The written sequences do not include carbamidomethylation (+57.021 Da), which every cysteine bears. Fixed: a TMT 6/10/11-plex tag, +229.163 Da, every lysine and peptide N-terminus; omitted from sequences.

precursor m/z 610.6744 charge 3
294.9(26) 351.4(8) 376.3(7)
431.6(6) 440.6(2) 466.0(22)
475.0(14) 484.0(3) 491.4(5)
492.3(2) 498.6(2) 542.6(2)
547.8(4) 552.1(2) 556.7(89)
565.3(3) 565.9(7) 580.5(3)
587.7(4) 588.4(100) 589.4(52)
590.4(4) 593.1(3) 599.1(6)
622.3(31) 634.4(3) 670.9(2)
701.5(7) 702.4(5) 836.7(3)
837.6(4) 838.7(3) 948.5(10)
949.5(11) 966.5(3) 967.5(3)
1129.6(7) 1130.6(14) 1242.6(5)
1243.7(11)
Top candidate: YQLGSTSYLPDK, high
Modified residues: only the fixed ones
Molecular formula: C78[13C]8H134N16[15N]2O25
Theoretical neutral mass: 1828.9977 Da
Precursor error: +2.0 ppm
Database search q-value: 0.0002
Protein match: Zinc finger protein PLAGL2 (PLAGL2, Q9UPG8)
Location: 342-353
Species: Homo sapiens
Precursor neutral mass: 1829.001 Da
Stretches of unproven order: Y1-L3, G4-S7
Peak annotations: y_3^2 = 294.9, y_4^2 = 351.4, y_1 = 376.3, b_7-H2O^2 = 475.0, b_7^2 = 484.0, y_2 = 491.4, y_2+i = 492.3, b_8-H2O^2 = 556.7, b_8^2 = 565.3, y_3 = 588.4, y_3+i = 589.4, y_9^2 = 599.1, b_9^2 = 622.3, b_3 = 634.4, y_4 = 701.5, b_7-H2O = 948.5, b_7-NH3 = 949.5, b_7 = 966.5, b_8 = 1129.6, b_9 = 1242.6

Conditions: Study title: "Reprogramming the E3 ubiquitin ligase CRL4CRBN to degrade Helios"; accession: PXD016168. Organism(s): Homo sapiens. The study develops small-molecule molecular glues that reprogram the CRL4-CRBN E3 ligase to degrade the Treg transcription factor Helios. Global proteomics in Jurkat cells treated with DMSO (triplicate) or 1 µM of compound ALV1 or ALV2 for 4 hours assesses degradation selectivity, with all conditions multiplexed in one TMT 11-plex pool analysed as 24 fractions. Recorded for this sample: run type: fraction series; strain: Jurkat; material: cells; health: T-cell acute lymphoblastic leukemia cell line; time: 4 hours; tmt channels: vehicle (DMSO) x3, ALV1 1 µM, ALV2 1 µM; fraction: 9. The proteins underwent trypsin digestion. Acquisition details: instrument Orbitrap Fusion Lumos, fragmentation CID. Fragment masses are of low resolution, good to about 0.5 m/z.